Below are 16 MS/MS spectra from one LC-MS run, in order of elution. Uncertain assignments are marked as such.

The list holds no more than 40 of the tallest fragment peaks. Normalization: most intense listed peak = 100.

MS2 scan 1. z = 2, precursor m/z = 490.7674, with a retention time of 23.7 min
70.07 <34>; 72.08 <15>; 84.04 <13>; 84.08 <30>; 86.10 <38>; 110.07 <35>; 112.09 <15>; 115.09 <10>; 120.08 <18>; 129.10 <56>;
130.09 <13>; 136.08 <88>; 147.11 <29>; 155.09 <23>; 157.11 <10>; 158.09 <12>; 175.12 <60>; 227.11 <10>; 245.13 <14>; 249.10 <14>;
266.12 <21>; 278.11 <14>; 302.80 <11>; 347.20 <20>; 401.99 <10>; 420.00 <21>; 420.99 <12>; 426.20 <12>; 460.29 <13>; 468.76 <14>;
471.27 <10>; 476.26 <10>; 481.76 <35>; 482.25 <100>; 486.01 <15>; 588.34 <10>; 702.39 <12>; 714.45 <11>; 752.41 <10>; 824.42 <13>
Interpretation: RSNLFTSR
Reliability: very low
Other candidates: RSNIFTSR - very low
The I/L forms fit the peaks equally well.
Ions assigned (top candidate): immonium L/I 86.10 | immonium R-NH3 112.09 | immonium F 120.08 | y1-H2O+ 157.11 | y1-NH3+ 158.09 | y1+ 175.12 | b2-NH3+ 227.11 | y2-NH3+ 245.13 | b4+ 471.27 | precursor-H2O++ 481.76 | precursor-NH3++ 482.25 | y7+ 824.42

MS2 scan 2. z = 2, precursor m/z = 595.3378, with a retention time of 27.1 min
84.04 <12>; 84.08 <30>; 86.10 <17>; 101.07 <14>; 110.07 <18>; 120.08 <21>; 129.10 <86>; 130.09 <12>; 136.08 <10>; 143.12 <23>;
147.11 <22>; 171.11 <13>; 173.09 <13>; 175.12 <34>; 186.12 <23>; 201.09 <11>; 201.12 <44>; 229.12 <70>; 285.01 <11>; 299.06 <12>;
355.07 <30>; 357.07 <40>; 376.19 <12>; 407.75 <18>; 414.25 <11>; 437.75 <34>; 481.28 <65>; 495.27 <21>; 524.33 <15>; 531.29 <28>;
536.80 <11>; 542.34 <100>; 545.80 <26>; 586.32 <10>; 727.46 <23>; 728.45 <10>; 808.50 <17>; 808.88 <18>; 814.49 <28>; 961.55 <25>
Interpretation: no reliable match

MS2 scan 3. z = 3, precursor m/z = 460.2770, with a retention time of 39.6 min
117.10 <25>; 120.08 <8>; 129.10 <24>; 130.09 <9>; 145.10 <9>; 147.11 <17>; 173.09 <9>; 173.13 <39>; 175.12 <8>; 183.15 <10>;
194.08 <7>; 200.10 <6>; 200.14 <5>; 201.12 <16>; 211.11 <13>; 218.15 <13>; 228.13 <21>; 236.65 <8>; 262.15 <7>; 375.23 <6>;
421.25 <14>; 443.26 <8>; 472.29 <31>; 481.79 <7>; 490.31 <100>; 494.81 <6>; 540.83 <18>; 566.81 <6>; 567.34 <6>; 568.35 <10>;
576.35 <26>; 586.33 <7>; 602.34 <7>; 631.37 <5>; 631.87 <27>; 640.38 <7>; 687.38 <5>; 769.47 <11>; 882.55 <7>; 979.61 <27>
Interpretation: no reliable match

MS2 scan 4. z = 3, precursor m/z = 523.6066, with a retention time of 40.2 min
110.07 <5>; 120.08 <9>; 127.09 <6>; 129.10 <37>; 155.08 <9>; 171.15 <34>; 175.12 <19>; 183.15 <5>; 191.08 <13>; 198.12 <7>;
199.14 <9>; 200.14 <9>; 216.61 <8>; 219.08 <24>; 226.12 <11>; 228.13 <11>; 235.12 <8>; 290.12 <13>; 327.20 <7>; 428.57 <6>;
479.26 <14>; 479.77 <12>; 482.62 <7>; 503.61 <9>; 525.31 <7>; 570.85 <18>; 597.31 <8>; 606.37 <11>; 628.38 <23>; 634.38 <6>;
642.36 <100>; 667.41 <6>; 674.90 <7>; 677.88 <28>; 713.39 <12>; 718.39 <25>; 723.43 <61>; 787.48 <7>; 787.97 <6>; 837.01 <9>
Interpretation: none found

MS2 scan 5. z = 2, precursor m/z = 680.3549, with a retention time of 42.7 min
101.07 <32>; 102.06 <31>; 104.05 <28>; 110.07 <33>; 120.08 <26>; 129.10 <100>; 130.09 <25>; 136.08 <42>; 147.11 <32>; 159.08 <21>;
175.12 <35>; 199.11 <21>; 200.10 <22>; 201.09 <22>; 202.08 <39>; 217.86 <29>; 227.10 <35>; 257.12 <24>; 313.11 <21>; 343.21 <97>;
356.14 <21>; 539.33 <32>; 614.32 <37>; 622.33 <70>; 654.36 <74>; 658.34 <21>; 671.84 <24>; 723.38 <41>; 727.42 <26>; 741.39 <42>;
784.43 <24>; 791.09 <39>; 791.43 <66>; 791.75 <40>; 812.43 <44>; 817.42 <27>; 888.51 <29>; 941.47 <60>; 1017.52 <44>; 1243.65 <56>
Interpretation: [+42.0106]-TTAARPTFEPAR
Reliability: moderate
Ions assigned: immonium E 102.06 | immonium F 120.08 | y1+ 175.12 | b2-H2O+ 227.10 | y3+ 343.21 | b6-H2O+ 622.33 | precursor-NH3++ 671.84 | b7-H2O+ 723.38 | b7+ 741.39 | y7+ 817.42
Probable second peptide in the scan: RSVPVDSAEAQSGGMPEETLENGKVK/4 at m/z 679.59, with y1+ 147.11 | b5+ 539.33 | b6+ 654.36 | b8+ 812.43 | y8+ 888.51 | b9+ 941.47 | y11+ 1243.65

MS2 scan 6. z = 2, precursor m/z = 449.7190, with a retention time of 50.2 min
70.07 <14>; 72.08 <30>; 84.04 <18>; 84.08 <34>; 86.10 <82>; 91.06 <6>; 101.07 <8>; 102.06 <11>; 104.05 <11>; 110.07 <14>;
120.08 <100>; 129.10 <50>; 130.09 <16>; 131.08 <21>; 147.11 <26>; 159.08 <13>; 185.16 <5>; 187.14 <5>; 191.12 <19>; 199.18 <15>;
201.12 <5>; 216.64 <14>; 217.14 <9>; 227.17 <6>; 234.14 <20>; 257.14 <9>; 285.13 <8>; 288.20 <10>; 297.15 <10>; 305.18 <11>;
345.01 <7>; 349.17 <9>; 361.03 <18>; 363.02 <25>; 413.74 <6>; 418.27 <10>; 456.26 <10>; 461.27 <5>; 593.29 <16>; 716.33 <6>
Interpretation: SAFPFSDK
Reliability: low
Ions assigned: immonium P 70.07 | immonium K-NH3 84.08 | immonium F 120.08 | y1-H2O+ 129.10 | y1-NH3+ 130.09 | a2+ 131.08 | y1+ 147.11 | b2+ 159.08 | y5++ 297.15 | y3+ 349.17 | y5+ 593.29

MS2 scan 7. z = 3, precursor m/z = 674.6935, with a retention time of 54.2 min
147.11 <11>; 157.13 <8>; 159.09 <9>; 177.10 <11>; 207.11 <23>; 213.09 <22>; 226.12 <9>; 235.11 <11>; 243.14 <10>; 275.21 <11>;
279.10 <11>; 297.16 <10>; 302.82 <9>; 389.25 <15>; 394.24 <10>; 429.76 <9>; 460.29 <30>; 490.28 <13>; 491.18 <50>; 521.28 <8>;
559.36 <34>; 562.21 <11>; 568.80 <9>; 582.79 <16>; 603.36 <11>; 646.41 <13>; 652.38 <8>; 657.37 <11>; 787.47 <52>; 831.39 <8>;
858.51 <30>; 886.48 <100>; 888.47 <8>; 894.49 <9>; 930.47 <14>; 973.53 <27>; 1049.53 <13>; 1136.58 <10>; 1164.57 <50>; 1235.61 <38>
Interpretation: no peptide assigned

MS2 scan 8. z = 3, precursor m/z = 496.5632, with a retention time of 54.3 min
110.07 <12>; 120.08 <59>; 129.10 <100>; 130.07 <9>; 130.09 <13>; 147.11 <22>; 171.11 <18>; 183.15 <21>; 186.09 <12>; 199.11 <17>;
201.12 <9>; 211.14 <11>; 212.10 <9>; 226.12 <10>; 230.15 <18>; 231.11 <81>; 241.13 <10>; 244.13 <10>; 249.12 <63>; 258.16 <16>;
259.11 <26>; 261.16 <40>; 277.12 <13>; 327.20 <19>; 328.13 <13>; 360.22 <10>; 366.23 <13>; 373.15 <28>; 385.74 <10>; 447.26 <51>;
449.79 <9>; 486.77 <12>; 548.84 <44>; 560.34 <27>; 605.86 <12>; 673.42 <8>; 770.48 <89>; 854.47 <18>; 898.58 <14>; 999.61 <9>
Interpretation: unassigned
Some peaks fit a peptide that may have been co-isolated: EFNPTKPLLSVNK/3 at m/z 496.28, with y1+ 147.11 | y2+ 261.16 | b2+ 277.12 | y3+ 360.22 | y4+ 447.26 | y5+ 560.34 | y6+ 673.42 | y7+ 770.48 | y8+ 898.58

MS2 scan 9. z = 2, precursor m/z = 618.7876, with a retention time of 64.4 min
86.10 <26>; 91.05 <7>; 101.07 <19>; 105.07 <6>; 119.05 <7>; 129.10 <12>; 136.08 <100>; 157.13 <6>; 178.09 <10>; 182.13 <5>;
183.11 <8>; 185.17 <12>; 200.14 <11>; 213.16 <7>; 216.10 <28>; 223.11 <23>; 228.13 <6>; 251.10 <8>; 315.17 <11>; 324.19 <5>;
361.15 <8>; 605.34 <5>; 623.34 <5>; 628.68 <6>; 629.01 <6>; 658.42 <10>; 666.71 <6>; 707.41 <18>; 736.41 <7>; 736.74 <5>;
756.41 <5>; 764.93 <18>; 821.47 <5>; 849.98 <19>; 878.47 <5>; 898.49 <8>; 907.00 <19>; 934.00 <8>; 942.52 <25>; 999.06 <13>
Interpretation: not identified

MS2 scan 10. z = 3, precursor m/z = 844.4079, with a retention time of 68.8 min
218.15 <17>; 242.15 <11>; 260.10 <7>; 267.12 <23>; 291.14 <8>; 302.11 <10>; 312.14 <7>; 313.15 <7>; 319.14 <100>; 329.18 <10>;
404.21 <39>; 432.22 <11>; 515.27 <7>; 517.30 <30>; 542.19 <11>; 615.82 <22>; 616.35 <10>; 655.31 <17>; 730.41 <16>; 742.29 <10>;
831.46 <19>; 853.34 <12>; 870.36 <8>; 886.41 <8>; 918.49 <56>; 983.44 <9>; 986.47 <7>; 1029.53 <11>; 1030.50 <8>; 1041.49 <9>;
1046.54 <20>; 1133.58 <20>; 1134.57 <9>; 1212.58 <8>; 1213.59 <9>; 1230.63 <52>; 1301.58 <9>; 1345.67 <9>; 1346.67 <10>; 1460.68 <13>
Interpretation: unknown

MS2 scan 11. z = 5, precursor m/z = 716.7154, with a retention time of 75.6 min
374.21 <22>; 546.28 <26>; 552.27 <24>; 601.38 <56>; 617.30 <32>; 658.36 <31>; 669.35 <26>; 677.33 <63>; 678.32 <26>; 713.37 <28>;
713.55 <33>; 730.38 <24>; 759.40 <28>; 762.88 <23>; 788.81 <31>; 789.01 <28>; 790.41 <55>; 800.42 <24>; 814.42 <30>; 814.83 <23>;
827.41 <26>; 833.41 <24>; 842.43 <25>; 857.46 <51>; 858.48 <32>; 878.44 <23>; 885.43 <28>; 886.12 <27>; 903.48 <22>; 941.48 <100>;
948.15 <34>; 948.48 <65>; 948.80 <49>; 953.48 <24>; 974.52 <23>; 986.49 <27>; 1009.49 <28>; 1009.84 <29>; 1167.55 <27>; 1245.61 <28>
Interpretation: unassigned

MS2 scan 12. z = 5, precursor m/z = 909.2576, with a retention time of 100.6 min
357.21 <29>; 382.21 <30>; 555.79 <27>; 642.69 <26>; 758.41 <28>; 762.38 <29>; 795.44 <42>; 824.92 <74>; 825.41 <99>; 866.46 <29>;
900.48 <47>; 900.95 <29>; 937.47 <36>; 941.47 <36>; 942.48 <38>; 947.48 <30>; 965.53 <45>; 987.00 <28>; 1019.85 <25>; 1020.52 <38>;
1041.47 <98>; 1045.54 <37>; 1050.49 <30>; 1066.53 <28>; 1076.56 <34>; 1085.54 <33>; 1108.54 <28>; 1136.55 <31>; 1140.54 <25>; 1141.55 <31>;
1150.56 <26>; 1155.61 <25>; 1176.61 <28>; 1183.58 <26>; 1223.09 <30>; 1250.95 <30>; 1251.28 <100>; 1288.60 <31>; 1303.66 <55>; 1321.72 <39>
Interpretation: unknown

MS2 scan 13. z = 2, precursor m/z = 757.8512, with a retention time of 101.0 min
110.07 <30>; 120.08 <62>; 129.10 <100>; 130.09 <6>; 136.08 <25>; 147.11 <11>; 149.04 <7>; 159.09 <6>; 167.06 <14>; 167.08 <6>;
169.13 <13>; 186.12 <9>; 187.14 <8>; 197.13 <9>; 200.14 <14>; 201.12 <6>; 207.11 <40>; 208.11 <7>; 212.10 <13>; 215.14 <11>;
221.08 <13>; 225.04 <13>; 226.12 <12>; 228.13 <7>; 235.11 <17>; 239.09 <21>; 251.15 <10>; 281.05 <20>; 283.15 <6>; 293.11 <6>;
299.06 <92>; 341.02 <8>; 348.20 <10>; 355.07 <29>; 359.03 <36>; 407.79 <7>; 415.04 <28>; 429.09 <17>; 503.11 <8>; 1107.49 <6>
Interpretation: no confident match

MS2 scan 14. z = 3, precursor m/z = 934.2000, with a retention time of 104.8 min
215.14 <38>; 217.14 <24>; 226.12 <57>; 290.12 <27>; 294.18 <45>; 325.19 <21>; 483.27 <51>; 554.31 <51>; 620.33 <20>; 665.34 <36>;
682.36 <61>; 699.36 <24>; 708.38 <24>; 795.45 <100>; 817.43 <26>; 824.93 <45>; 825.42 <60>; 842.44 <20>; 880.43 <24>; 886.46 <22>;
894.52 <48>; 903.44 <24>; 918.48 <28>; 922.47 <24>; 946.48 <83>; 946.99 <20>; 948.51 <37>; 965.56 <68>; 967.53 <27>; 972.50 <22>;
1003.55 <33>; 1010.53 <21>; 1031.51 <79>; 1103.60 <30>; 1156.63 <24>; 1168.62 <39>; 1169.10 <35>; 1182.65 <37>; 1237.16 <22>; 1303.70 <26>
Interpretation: unidentified

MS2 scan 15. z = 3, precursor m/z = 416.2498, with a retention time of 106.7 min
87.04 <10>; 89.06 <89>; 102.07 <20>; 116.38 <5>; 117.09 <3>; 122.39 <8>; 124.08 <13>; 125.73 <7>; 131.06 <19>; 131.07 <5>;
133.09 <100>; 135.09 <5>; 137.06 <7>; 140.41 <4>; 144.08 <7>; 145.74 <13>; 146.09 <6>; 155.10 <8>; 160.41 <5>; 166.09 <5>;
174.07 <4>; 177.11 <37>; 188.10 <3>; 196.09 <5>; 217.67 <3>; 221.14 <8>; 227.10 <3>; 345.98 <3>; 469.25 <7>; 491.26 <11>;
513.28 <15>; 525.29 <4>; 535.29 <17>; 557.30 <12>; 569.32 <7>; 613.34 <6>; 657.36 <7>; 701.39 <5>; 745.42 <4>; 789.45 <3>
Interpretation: unassigned

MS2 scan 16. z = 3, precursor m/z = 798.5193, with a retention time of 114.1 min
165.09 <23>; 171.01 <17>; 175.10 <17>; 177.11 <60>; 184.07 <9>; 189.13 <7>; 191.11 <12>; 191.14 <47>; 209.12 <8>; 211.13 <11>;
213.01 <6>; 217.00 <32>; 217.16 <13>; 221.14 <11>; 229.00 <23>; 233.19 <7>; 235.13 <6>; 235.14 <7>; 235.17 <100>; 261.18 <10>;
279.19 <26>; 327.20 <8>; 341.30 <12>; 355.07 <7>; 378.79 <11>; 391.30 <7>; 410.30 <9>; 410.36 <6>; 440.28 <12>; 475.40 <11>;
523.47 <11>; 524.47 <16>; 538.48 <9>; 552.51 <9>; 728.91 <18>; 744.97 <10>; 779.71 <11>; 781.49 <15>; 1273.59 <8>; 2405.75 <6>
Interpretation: no confident match

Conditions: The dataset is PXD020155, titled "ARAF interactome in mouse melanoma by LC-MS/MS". Sample from Mus musculus. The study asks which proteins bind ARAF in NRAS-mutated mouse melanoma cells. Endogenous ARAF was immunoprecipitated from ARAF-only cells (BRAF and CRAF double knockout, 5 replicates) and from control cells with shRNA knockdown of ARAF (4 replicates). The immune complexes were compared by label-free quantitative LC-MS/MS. Experimental condition: strain: NRAS-mutated mouse melanoma cells; material: cultured melanoma cells; medium: HAM F-12 with 10% fetal bovine serum; extract: anti-ARAF immunoprecipitation, on-bead tryptic digest. Cleaved with trypsin. The mass spectrometer used was Q Exactive HF-X, with HCD as the fragmentation method.